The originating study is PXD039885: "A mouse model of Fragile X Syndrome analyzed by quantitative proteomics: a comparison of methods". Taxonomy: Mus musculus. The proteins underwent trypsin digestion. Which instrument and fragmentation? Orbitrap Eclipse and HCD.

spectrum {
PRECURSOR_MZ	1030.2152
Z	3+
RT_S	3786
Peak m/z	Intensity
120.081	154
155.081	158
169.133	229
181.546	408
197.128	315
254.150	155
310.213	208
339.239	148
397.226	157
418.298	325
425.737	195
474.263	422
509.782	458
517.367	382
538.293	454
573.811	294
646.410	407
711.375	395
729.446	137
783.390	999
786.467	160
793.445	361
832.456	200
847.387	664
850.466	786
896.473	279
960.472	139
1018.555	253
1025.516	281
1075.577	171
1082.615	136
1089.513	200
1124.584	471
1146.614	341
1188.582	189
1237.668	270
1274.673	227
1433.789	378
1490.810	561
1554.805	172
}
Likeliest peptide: [+304.2071]-LVEM[+15.9949]GPAGAQFLGPVIVEIPHFGSM[+15.9949]R
Reliability: confident, 99%
Calculated monoisotopic mass: 3087.6210 Da; Bonds covered: 14 of 25; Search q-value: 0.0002; From protein: Ankyrin-3 (Ank3, G5E8K5); Position in protein: 1047-1072; Species: Mus musculus; Observed mass: 3087.624 Da
Ion assignments:
mz,ion
783.39,y_7-CH4SO
850.47,b_5
847.39,y_7
1490.81,y_14-CH4SO
1124.58,y_10-CH4SO
646.41,b_3
517.37,b_2
1433.79,y_13-CH4SO
793.45,b_4
1146.61,b_9
418.30,b_1
1025.52,y_9-CH4SO
896.47,y_8-CH4SO
1237.67,y_11-CH4SO
1018.56,b_7
1274.67,b_10
310.21,internal PVI
832.46,b_5-H2O
1089.51,y_9
1188.58,y_10
1554.81,y_14
1075.58,b_8
786.47,b_5-CH4SO
254.15,internal GPV
120.08,F immonium
960.47,y_8
729.45,b_4-CH4SO
1082.62,b_9-CH4SO